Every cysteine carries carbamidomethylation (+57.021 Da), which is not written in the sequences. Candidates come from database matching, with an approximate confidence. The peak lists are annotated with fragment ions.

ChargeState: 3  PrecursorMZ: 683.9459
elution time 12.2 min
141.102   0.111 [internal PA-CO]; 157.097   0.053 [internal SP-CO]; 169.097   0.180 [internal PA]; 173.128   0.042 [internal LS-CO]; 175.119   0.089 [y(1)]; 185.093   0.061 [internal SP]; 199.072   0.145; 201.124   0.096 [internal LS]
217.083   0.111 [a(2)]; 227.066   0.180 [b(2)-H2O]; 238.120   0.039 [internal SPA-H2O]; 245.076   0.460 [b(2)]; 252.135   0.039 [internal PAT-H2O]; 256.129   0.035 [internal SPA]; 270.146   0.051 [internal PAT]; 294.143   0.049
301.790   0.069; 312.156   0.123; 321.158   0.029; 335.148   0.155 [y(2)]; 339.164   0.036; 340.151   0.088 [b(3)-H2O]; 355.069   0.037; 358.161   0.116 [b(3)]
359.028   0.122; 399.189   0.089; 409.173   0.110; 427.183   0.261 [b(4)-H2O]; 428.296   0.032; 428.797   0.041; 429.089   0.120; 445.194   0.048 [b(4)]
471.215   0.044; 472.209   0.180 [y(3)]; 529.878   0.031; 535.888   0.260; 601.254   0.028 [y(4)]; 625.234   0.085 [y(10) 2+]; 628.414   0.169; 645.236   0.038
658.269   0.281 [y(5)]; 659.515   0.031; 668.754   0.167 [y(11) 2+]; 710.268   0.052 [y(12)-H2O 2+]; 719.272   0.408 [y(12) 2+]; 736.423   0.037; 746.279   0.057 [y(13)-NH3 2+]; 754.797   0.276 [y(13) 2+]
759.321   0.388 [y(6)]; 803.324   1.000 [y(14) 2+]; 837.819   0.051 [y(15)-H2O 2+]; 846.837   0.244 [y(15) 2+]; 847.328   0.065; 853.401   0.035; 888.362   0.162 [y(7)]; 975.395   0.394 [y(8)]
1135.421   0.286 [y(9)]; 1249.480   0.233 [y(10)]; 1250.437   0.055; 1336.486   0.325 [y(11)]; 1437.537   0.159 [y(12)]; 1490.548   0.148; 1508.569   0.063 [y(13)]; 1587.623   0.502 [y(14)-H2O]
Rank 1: EDLSPATSNCSETGEHCR (0.99)
PTMs: only the fixed ones
Chemical formula: C78H124N26O35S2
Calculated mass: 2048.8164 Da
Precursor mass error: -0.2 ppm
Explained intensity: 80%
Cleavages seen: 16 of 17
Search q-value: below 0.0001
Protein: histidine kinase (SMACR_04951, A0A8S8ZZZ3)
Location: 1216-1233
Organism: Sordaria macrospora
Measured neutral mass: 2048.816 Da

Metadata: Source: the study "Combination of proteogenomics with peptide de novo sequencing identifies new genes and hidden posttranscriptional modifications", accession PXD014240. Sample origin: Sordaria macrospora. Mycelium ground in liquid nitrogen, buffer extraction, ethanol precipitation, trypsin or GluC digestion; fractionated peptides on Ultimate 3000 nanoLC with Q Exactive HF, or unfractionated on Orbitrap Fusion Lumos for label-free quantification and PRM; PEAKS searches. Conditions of this sample: strain: R19027 (wild type); genotype: wild type; genome: PRJNA391581; material: mycelium; time: 7 days; medium: BMM liquid medium; method: trypsin digestion, pH 8. Proteolysis was carried out with trypsin.